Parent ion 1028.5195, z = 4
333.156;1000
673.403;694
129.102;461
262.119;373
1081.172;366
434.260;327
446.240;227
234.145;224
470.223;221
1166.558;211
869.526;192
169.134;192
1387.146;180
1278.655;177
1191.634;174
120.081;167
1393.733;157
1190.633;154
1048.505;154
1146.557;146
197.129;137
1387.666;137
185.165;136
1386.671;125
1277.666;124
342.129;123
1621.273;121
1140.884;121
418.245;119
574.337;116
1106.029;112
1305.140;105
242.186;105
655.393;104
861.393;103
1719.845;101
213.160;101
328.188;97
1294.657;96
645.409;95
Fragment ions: 234.15 (y2 +SK) | 434.26 (y4 +SL) | 1166.56 (y10) | 1294.66 (y11 +K) | 1393.73 (y12 +V) | 1305.14 (y23^2) | 1386.67 (y24^2 +Y) | 1621.27 (y28^2) | 1081.17 (y28^3) | 1146.56 (y30^3 +PV) | 262.12 (b2 +FN) | 333.16 (b3 +A) | 446.24 (b4 +L) | 574.34 (b5 +K) | 673.40 (b6 +V) | 869.53 (b8 +PV) | 129.10 (y1-H2O) | 655.39 (b6-H2O) | 418.25 (a4) | 645.41 (a6) | 169.13 (internal VP-CO) | 197.13 (internal VP) | 242.19 (internal LK) | 342.13 (internal PED) | 470.22 (internal PEDK) | 120.08 (imm. F)
Peptide call: FNALKVPVPEDKYTAQVDAEEKEDVKSC(+57.02)AEWVSLSK isolated at M+1
How sure: very likely, 90%
Modified residues: carbamidomethylation on C28
Chemical formula: C182H285N45O61S
Explained intensity: 77%
Bonds covered: 13 of 35
Organism: Homo sapiens
Measured neutral mass: 4110.049 Da (M+1 peak)
Order not fixed by the main ion series: F1-N2, P7-V8, P9-K12, T14-D24, S27-V32, S33-L34, S35-K36

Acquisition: Taxonomy: Homo sapiens. Sample details: clinical group: histologically normal; time: fetal; material: ovary; extract: basic reversed-phase peptide fractionation; method: basic reversed-phase fractionation, LTQ Orbitrap Elite; fraction: 21. Peptides were generated by digestion with trypsin. Which fragmentation method? HCD.